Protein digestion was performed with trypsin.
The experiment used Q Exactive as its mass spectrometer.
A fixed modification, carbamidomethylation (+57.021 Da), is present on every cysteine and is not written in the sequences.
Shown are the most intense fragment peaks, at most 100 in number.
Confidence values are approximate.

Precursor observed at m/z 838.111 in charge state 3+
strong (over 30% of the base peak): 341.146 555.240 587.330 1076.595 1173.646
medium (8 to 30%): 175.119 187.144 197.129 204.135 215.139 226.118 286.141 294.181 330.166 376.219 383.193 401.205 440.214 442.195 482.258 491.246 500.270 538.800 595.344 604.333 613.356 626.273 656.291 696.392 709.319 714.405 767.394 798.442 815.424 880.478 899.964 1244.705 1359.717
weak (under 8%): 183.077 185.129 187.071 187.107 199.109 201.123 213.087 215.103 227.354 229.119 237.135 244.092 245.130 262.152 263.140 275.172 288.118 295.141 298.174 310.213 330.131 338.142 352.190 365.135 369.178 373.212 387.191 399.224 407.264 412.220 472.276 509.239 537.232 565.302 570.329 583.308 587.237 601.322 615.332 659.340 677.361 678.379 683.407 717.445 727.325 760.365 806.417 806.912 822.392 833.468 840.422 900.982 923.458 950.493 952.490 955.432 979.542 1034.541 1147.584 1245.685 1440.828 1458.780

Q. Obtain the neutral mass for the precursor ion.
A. 2511.311 Da. Working: subtract the proton mass 1.00728 from the m/z, then multiply by 3.

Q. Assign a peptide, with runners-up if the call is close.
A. TLDAVLTPGADVDAPPVLYLDTAGK, 99%

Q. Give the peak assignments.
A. 187.071 (internal DA) | 187.107 (y2-NH3) | 187.144 (a2) | 197.129 (b2-H2O) | 199.109 (internal TP) | 201.123 (internal LD-CO) | 204.135 (y2) | 215.103 (internal DV) | 215.139 (b2) | 226.118 (internal PGA) | 229.119 (internal LD) | 244.092 (internal GAD) | 275.172 (y3) | 286.141 (internal DAV) | 288.118 (internal DTA) | 294.181 (internal PPV) | 310.213 (internal PVL) | 330.131 (internal DVD) | 330.166 (b3) | 341.146 (internal PGAD) | 376.219 (y4) | 383.193 (b4-H2O) | 399.224 (internal LDAV) | 401.205 (b4) | 407.264 (internal PPVL) | 440.214 (internal PGADV) | 472.276 (a5) | 482.258 (b5-H2O) | 491.246 (y5) | 500.270 (b5) | 538.800 (y10++) | 555.240 (internal PGADVD) | 570.329 (internal PPVLY) | 587.330 (y11++) | 595.344 (b6-H2O) | 604.333 (y6) | 613.356 (b6) | 696.392 (b7-H2O) | 714.405 (b7) | 767.394 (y7) | 880.478 (y8) | 899.964 (y18++) | 950.493 (y19++) | 979.542 (y9) | 1076.595 (y10) | 1173.646 (y11) | 1359.717 (y13) | 1458.780 (y14)